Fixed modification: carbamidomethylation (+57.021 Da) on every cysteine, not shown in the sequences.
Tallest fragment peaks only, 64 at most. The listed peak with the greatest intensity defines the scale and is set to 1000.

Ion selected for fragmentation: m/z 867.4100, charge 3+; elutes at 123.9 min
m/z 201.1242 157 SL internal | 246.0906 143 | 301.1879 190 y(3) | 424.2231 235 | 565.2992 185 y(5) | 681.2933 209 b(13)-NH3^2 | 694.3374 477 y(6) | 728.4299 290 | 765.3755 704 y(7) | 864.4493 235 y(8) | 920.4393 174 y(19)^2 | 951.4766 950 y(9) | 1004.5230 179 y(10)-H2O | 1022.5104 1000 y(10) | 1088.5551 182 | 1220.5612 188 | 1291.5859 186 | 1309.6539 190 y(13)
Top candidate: STDRDWETASAASSLASVAEYTGPK
Match confidence: probable
Modified residues: none | Monoisotopic mass: 2599.2038 Da | Precursor error: +1.7 ppm | Explained intensity: 79% | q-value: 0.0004 | Source protein: Calmodulin-regulated spectrin-associated protein 1 (Camsap1, A2AHC3) | Organism: Mus musculus | Measured neutral mass: 2599.208 Da | Order taken from the database: S1-W6, E7-A12, S13-L15, Y21-T22, G23-K25

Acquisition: Species: Mus musculus. Sample conditions: material: whole brain lysate immunoprecipitate; treatment: anti-Gαo IP, GDP; dose: 100 µM nucleotide; extract: gel plug in-gel tryptic digest. The peptides come from proteins digested with trypsin. Data were collected on Q Exactive Plus.